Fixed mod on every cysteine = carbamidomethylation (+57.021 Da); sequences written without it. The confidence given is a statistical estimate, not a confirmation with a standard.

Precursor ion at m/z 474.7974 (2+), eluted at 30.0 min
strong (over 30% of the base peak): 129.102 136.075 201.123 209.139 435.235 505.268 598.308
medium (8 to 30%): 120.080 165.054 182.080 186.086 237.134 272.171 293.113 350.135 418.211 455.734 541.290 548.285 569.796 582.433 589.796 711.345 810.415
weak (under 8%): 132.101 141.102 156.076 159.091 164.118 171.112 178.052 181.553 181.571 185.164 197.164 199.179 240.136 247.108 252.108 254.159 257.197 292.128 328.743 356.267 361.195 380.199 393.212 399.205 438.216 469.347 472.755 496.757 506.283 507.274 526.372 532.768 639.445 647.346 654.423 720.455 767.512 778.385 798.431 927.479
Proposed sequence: KKVILGQY (prob. 0.99)
Mods: none | Molecular formula: C45H77N11O11 | Monoisotopic mass: 947.5804 Da | Error: -0.2 ppm | Explained intensity: 17% | Cleavages seen: 6 of 7 | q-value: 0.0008 | Protein's organism: Homo sapiens | Neutral mass: 947.580 Da
Explained peaks: 182.080 = y1, 257.197 = b2, 356.267 = b3, 469.347 = b4, 582.433 = b5, 639.445 = b6, 767.512 = b7, 292.128 = y2-H2O, 293.113 = y2-NH3, 350.135 = y3-NH3, 136.075 = Imm-Y

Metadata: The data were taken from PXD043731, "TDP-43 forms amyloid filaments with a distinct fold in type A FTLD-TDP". Species of origin: Homo sapiens. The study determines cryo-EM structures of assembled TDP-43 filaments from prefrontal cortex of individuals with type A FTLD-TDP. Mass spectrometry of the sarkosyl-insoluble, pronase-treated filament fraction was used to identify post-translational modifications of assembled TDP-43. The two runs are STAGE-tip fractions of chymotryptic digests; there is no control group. Protease used: chymotrypsin. Fragmentation was carried out by HCD, with Orbitrap Eclipse as the instrument.